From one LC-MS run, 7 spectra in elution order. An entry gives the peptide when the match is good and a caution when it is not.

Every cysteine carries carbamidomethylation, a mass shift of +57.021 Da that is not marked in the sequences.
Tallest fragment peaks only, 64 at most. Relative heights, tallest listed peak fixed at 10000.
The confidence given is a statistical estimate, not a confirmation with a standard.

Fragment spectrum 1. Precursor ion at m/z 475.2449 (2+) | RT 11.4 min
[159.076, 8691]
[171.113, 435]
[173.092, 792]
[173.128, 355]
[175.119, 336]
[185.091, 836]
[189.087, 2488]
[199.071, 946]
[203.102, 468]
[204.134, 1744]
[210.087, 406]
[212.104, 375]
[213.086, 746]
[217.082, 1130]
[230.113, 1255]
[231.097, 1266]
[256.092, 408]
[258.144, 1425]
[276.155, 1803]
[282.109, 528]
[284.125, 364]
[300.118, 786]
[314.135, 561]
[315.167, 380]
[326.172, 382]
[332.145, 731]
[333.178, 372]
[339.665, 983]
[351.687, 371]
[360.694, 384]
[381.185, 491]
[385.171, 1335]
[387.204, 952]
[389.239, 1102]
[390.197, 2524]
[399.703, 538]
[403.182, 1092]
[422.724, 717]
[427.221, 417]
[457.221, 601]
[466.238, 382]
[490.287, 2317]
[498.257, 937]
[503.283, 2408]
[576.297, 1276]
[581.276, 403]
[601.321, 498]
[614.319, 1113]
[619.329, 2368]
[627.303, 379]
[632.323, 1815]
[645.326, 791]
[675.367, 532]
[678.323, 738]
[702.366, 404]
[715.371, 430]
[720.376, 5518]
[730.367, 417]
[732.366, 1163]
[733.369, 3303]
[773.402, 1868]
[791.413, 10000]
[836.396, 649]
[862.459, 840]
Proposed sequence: no confident match

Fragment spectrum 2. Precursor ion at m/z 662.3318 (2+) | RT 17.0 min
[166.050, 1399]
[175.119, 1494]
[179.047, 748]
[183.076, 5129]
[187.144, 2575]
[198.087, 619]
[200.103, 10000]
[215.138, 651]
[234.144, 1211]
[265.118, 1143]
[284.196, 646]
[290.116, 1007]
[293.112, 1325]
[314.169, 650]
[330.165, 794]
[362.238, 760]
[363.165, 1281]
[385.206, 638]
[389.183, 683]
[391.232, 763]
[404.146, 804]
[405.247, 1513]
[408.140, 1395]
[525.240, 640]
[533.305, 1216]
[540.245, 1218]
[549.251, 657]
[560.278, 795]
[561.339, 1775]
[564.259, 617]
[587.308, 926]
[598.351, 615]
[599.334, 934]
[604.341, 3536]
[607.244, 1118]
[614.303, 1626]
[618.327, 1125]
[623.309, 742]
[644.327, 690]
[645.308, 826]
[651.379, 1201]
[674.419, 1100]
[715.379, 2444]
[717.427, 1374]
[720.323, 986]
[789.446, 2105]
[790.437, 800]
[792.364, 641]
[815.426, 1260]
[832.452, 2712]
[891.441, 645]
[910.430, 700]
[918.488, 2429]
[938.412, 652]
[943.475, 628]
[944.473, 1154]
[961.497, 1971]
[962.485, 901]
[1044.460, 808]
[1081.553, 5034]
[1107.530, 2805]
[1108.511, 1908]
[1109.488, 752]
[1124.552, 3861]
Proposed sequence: no peptide assigned

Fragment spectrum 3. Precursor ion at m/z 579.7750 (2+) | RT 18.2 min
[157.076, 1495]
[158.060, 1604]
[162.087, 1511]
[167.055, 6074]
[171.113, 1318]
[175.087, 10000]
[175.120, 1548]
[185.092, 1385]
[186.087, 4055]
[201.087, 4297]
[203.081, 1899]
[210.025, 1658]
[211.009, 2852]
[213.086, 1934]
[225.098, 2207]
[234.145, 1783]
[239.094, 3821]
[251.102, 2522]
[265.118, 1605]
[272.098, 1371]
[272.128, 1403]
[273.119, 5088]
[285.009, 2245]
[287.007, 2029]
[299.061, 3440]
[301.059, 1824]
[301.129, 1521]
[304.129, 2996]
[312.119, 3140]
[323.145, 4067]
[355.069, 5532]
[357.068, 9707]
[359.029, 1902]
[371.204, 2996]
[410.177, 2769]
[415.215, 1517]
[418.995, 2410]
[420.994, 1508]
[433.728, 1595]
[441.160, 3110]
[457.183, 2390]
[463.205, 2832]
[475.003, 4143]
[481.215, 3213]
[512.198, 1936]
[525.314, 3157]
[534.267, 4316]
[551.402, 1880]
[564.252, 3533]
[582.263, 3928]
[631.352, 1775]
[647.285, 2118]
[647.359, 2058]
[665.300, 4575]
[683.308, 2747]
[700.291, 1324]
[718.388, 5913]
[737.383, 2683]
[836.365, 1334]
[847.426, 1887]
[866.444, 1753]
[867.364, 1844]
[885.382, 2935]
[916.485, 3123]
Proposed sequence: EYPDEPPGVR
Chance of being right: 30%
Peaks accounted for: y1 +R = 175.120, y5 = 525.314, y8 +PDE = 866.444, y8^2+ = 433.728, b8-H2O = 867.364, a2 = 265.118

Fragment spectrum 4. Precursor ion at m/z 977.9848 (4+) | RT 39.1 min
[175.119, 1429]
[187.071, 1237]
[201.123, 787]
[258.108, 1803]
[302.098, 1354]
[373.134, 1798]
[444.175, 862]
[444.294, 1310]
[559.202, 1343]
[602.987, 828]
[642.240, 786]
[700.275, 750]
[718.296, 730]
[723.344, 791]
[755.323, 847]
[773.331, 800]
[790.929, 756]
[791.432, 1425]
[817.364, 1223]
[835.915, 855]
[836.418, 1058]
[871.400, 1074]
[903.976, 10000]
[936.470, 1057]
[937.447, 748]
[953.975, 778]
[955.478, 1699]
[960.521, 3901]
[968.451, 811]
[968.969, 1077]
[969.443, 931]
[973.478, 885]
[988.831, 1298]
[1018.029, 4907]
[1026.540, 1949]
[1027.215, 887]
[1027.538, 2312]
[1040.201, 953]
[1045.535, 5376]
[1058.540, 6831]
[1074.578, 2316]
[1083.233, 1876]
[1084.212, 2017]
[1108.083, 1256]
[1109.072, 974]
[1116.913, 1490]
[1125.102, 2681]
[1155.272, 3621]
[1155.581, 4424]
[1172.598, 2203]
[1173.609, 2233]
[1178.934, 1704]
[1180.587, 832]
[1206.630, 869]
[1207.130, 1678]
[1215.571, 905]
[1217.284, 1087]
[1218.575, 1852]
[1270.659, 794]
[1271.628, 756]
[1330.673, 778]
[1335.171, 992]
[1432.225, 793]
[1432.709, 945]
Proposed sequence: no confident match

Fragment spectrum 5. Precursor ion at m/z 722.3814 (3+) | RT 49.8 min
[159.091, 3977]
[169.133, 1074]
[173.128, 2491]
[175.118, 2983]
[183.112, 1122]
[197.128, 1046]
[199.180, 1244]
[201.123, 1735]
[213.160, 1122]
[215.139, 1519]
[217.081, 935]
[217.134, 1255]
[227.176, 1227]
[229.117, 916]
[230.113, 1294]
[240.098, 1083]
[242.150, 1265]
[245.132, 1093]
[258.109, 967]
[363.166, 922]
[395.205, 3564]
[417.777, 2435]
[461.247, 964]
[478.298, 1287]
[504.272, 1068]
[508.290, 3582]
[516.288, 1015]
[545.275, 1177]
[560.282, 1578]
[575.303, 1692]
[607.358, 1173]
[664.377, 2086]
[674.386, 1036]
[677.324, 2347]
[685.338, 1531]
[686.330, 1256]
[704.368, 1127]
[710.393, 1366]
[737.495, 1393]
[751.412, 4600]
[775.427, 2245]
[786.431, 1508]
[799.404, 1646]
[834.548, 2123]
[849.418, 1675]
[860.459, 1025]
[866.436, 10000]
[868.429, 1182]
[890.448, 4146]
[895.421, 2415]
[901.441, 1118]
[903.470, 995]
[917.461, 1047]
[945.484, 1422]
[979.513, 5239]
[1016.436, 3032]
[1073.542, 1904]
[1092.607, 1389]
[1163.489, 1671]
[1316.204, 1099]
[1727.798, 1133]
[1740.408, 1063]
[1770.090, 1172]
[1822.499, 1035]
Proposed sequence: unknown

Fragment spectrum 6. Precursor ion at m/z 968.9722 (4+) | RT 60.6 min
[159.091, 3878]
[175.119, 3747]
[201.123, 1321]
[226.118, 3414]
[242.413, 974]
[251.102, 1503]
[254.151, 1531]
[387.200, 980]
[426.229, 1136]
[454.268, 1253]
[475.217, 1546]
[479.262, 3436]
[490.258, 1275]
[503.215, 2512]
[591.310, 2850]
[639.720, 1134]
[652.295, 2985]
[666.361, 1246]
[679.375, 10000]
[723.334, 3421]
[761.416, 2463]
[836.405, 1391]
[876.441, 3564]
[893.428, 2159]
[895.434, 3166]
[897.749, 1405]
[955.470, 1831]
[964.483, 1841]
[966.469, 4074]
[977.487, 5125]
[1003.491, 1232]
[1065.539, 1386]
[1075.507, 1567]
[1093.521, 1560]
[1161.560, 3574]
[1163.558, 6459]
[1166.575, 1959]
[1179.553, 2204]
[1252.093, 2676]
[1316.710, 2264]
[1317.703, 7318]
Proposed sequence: unknown

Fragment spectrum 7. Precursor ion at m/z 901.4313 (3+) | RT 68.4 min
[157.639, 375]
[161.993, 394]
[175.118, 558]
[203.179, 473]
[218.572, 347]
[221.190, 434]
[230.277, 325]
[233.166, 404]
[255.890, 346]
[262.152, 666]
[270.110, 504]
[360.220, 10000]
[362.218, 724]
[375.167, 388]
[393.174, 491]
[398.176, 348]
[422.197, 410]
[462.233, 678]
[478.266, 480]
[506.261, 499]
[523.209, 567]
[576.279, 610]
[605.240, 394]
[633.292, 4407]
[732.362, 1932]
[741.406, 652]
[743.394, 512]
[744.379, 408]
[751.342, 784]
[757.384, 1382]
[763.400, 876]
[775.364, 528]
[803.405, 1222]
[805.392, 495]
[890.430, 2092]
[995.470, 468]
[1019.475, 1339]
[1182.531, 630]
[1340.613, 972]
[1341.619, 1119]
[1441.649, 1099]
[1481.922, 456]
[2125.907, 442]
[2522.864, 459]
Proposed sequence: unassigned

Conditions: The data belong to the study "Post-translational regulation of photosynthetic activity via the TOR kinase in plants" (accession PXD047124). The sample comes from Nicotiana benthamiana. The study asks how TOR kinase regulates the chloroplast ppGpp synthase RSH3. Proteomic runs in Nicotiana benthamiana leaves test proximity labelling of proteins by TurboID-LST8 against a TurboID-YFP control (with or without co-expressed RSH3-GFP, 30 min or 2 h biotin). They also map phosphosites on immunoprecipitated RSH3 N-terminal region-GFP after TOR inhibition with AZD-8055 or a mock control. Digestion was done with trypsin. Spectra were acquired by HCD fragmentation; the instrument was Q Exactive.